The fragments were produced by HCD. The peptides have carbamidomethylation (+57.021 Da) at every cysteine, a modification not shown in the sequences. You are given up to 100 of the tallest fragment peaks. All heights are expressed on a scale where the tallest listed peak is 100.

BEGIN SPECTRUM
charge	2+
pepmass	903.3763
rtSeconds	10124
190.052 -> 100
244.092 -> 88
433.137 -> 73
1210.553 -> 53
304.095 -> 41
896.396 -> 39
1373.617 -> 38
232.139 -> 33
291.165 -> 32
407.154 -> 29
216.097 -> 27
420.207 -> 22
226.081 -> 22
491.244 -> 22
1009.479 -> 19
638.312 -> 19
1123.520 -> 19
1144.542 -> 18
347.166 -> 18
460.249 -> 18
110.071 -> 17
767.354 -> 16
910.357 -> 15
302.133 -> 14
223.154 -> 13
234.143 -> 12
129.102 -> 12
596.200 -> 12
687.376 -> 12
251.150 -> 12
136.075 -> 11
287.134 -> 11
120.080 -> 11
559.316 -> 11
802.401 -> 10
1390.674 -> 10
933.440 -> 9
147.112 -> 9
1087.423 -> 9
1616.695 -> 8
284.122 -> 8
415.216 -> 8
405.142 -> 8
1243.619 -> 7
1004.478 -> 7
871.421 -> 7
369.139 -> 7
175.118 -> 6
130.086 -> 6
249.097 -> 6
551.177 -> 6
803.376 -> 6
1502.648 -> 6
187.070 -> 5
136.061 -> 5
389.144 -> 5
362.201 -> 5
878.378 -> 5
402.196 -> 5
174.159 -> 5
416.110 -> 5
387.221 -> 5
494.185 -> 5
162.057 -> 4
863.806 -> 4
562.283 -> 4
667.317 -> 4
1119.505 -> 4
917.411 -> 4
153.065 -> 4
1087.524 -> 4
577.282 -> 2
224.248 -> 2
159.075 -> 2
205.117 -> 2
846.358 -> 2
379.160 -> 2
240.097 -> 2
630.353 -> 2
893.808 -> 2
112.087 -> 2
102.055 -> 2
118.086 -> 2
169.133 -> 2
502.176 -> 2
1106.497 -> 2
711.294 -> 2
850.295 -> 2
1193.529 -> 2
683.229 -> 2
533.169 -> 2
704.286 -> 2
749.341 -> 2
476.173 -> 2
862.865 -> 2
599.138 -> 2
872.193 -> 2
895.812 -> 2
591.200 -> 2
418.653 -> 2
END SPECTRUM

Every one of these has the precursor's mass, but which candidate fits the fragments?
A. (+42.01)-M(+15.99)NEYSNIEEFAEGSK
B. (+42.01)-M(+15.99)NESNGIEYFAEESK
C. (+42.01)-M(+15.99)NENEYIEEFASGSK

(+42.01)-M(+15.99)NEYSNIEEFAEGSK (A).

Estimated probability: 0.99
Peak annotations: {"immonium E": 102.055, "immonium F": 120.080, "y1-H2O": 129.102, "y1-NH3": 130.086, "immonium Y": 136.075, "y1": 147.112, "EG-CO internal": 159.075, "a1": 162.057, "EG internal": 187.070, "b1": 190.052, "NE-CO internal": 216.097, "NE-H2O internal": 226.081, "y2": 234.143, "b2-CH4SO": 240.097, "NE internal": 244.092, "y3": 291.165, "b2": 304.095, "b3-CH4SO": 369.139, "NEY-H2O internal": 389.144, "y4-H2O": 402.196, "a3": 405.142, "NEY internal": 407.154, "b3-NH3": 416.110, "y4": 420.207, "b3": 433.137, "y5": 491.244, "NEYS internal": 494.185, "b4": 596.200, "y6": 638.312, "b5": 683.229, "y7-H2O": 749.341, "y7": 767.354, "b7-CH4SO": 846.358, "y8-H2O": 878.378, "y8": 896.396, "b7": 910.357, "y9": 1009.479, "y10-NH3": 1106.497, "y10": 1123.520, "y11-NH3": 1193.529, "y11": 1210.553, "y12": 1373.617, "y13": 1502.648, "y14": 1616.695}